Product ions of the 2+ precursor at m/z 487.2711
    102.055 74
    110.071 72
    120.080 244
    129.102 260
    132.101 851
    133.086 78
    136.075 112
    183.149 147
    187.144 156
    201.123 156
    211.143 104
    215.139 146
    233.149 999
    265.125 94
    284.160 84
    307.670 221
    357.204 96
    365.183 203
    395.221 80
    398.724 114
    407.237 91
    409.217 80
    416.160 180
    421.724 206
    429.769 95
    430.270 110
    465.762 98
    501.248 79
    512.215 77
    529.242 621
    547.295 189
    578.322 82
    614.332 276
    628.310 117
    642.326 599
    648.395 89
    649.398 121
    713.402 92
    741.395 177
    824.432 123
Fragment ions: 132.101 is y1; 233.149 is y2; 211.143 is b2; 529.242 is b5; 642.326 is b6; 741.395 is b7; 215.139 is y2-H2O; 365.183 is b4-NH3; 512.215 is b5-NH3; 824.432 is b8-H2O; 183.149 is a2; 501.248 is a5; 614.332 is a6; 713.402 is a7; 201.123 is internal VT; 416.160 is internal PNGM[+15.9949]; 628.310 is internal PNGM[+15.9949]IV
Call: LPNGM[+15.9949]IVTL
Confidence in the match: 0.99
Other contenders: -
Molecular formula: C43H76N10O13S
Calculated mass: 972.5314 Da
Share of listed intensity explained: 63%
Backbone bonds with an ion: 5 of 8
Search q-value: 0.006
Protein match: Phosphatidylinositol 4,5-bisphosphate 3-kinase catalytic subunit alpha isoform (PIK3CA, P42336)
Measured neutral mass: 972.528 Da

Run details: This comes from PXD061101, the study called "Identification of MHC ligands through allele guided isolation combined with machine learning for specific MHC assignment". Sample species: Homo sapiens. Conditions of this sample: strain: LP-1; material: cell line MHC class I immunopeptides; extract: 50% acetonitrile C18 elution. The peptides were analyzed without enzymatic digestion. Measured on Q Exactive (HCD).